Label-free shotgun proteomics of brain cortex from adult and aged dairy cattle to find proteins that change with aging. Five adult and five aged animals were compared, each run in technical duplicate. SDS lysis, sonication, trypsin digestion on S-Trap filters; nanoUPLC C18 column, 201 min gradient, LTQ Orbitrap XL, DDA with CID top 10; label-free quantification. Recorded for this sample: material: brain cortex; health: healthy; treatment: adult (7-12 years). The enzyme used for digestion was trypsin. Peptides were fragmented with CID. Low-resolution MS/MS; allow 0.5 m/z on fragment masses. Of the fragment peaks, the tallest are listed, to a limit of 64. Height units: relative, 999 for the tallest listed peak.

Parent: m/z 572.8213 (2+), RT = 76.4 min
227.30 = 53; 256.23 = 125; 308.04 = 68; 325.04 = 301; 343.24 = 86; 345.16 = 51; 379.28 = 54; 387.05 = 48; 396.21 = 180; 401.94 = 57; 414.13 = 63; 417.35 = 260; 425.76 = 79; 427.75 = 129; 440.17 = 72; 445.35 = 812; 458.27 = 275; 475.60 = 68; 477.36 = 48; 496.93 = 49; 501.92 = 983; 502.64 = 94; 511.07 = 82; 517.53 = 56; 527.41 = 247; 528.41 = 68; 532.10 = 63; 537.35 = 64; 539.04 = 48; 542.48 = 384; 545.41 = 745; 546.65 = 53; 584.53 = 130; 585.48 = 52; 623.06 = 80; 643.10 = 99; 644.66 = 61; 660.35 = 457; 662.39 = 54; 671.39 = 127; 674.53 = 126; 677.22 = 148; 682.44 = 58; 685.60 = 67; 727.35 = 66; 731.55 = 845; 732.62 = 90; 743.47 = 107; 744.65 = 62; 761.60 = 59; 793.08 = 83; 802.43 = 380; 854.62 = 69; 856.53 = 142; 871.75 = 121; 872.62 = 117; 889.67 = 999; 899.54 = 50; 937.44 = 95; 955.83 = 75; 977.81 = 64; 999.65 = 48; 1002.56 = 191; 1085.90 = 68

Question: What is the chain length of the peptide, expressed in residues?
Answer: Peptide length = 11 residues.

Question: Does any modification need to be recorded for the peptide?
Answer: No modifications to list.

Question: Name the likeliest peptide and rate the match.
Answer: AAEAATQTLLR (0.99)

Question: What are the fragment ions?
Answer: 325.04 b4-H2O; 343.24 b4; 396.21 b5-H2O; 401.94 y7^2+; 414.13 b5; 501.92 y9^2+; 537.35 y10^2+; 643.10 b7; 727.35 b8-NH3; 731.55 y6; 732.62 y6 M+1; 802.43 y7; 856.53 y8-NH3; 1002.56 y9

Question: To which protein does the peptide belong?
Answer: Maestro heat like repeat family member 2B (MROH2B, A0AAA9TTY4), residues 1625 to 1635.

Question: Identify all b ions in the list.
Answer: b4, b5 and b7.

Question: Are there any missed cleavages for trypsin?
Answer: None were missed.

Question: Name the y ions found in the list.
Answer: y6, y7, y9 and y10.